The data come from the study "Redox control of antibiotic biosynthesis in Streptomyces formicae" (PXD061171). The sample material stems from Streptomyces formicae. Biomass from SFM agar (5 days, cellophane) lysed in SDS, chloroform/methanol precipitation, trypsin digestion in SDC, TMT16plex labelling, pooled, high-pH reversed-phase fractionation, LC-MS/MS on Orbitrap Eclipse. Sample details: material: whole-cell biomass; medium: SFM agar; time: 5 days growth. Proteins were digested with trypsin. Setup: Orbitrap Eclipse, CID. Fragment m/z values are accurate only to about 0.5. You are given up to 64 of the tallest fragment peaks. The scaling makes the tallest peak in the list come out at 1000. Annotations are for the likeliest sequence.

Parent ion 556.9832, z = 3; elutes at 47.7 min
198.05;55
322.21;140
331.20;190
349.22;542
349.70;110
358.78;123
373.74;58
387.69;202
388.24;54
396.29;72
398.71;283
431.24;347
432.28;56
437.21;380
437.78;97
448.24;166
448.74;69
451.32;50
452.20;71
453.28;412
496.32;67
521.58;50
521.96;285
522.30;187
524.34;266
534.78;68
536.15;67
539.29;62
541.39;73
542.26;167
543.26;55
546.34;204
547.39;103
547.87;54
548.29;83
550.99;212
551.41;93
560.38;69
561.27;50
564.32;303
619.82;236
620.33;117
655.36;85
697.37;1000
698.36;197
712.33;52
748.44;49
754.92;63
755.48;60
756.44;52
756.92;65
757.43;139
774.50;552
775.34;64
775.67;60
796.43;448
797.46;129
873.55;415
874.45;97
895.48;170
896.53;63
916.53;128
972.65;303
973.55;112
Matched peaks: [(349.22, "y(6)++"), (398.71, "y(7)++"), (431.24, "y(4)"), (432.28, "y(4) iso1"), (437.21, "b(6)++"), (448.24, "y(8)++"), (542.26, "y(5)-H2O"), (546.34, "b(3)-H2O or b(8)-H2O++"), (550.99, "precursor-H2O+++"), (560.38, "y(5)"), (564.32, "b(3)"), (619.82, "b(9)++"), (655.36, "b(10)++"), (697.37, "y(6)"), (698.36, "y(6) iso1"), (712.33, "b(11)++"), (774.50, "b(5)"), (775.34, "b(5) iso1"), (796.43, "y(7)"), (797.46, "y(7) iso1"), (873.55, "b(6)"), (874.45, "b(6) iso1"), (895.48, "y(8)"), (896.53, "y(8) iso1"), (972.65, "b(7)"), (973.55, "b(7) iso1")]
Peptide candidates:
- [TMTpro]-TGTPIVVHEANAR	99%
Modifications: a TMTpro tag on the N-terminus | Elemental formula: C66[13C]7H122N20[15N]2O22 | Matched intensity: 62% | Backbone bonds with an ion: 8 of 12 | Neutral mass: 1667.928 Da | Stretches of unproven order: T1-T3, P4-I5, A12-R13